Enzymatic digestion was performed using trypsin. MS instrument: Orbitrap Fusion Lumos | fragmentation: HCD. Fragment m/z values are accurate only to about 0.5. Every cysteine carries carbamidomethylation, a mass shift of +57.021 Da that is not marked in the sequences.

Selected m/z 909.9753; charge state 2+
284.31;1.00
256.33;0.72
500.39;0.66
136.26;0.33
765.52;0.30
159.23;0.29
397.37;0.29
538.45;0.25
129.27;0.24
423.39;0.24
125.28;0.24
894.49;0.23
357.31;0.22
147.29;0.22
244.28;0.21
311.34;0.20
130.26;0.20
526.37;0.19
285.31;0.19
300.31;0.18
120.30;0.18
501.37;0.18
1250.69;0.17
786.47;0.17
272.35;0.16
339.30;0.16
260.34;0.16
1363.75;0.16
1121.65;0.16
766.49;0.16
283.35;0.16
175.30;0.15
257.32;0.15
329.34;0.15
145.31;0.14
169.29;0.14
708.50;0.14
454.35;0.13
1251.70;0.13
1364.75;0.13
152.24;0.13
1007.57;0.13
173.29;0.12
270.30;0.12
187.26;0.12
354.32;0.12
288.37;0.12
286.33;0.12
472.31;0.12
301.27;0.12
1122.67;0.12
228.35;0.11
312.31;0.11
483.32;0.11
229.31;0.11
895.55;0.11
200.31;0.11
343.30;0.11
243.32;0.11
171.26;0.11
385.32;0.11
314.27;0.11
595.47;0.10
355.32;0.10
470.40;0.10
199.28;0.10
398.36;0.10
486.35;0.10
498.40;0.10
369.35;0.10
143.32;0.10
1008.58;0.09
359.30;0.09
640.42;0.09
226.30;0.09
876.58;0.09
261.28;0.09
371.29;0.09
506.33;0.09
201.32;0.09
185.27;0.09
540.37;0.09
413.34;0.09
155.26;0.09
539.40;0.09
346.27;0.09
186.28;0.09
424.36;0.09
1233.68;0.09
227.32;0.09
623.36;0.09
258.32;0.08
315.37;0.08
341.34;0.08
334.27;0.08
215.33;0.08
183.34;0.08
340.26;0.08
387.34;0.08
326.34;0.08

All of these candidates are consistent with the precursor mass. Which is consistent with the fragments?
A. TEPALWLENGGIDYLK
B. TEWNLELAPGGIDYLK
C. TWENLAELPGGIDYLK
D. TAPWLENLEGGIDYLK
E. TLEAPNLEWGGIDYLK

Answer: D, TAPWLENLEGGIDYLK.

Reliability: 90%
Labelled peaks: 136.26: imm Y, 147.29: y1, 155.26: b2-H2O, 159.23: imm W, 173.29: b2, 243.32: y2-NH3, 260.34: y2, 270.30: b3, 423.39: y3, 424.36: y3 13C, 538.45: y4, 539.40: y4 13C, 708.50: y6, 765.52: y7, 766.49: y7 13C, 876.58: y8-H2O, 894.49: y8, 895.55: y8 13C, 1007.57: y9, 1008.58: y9 13C, 1121.65: y10, 1122.67: y10 13C, 1233.68: y11-NH3, 1250.69: y11, 1251.70: y11 13C, 1363.75: y12, 1364.75: y12 13C